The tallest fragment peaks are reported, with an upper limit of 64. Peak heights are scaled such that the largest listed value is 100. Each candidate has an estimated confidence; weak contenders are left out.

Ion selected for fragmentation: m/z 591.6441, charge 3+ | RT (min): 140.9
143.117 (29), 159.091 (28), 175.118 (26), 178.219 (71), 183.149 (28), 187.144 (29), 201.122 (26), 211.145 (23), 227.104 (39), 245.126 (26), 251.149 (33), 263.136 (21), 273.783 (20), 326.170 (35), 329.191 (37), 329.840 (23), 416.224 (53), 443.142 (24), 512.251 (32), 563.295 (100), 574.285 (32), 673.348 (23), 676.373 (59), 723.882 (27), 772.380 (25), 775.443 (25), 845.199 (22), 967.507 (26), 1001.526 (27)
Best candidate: ETIWLEPEVLFSGPR - 99%
Mods: none
Molecular formula: C83H125N19O24
Calculated monoisotopic mass: 1771.9145 Da
Error: -2.3 ppm
Cleavages seen: 7 of 14
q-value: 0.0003
Neutral mass: 1771.910 Da
Termini: one end was not made by the enzyme
Order taken from the database: E1-E6, P7-E8, G13-P14
Ion assignments:
143.117 29 unassigned
159.091 28 imm W
175.118 26 y(1)
178.219 71 unassigned
183.149 28 unassigned
187.144 29 unassigned
201.122 26 unassigned
211.145 23 unassigned
227.104 39 EP internal
245.126 26 unassigned
251.149 33 unassigned
263.136 21 unassigned
273.783 20 unassigned
326.170 35 b(3)-H2O
329.191 37 y(3)
329.840 23 unassigned
416.224 53 y(4)
443.142 24 unassigned
512.251 32 b(4)-H2O
563.295 100 y(5)
574.285 32 unassigned
673.348 23 PEVLFS internal
676.373 59 y(6)
723.882 27 unassigned
772.380 25 b(6)
775.443 25 y(7)
845.199 22 unassigned
967.507 26 unassigned
1001.526 27 y(9)

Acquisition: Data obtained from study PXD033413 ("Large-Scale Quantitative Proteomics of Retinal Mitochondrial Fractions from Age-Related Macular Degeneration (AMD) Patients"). Sampled organism(s): Homo sapiens. RPE pellets freeze/thawed, differential centrifugation to organelle-enriched fraction; surfactant cocktail extraction, precipitation, on-pellet tryptic digestion; nano-LC (65 cm C18, 180 min) Orbitrap Fusion Lumos DDA, HCD, 240k MS1 (IonStar label-free). The sample: material: retinal pigment epithelium, organelle-enriched fraction; clinical group: no AMD (Minnesota Grading System stage 1). Proteins were proteolysed with trypsin. Instrument used: Orbitrap Fusion Lumos.